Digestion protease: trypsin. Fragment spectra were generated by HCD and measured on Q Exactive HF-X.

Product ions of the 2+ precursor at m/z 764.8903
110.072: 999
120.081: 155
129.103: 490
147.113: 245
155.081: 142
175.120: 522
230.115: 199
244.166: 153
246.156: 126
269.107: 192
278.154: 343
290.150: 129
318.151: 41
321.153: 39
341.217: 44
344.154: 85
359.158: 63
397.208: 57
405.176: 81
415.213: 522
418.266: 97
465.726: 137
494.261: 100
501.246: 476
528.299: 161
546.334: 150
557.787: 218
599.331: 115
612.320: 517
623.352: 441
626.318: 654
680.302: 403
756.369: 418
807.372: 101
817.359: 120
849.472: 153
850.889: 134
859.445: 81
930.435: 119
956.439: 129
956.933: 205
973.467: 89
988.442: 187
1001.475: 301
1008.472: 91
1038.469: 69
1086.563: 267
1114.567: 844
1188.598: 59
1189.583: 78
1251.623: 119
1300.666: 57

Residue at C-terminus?
K = lysine.

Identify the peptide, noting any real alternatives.
1) SFSRSDHLALHMK | 99%

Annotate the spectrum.
110.072 -> imm. H, 1114.567 -> b10, 626.318 -> b11^2, 415.213 -> y3, 129.103 -> y1-H2O, 501.246 -> b9^2, 756.369 -> prec-NH3^2, 680.302 -> b6, 278.154 -> y2, 1001.475 -> b9, 147.113 -> y1, 557.787 -> b10^2, 269.107 -> int(HM), 528.299 -> y4, 120.081 -> imm. F, 849.472 -> y7, 465.726 -> b8^2, 817.359 -> b7, 1251.623 -> b11, 930.435 -> b8, 599.331 -> y5

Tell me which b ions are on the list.
b6, b7, b8, b9, b10 and b11.

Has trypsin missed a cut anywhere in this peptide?
Cleavage was missed after R4, for a total of 1.

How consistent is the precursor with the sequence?
That is an error of +2.9 ppm, since the calculated m/z is 764.8881.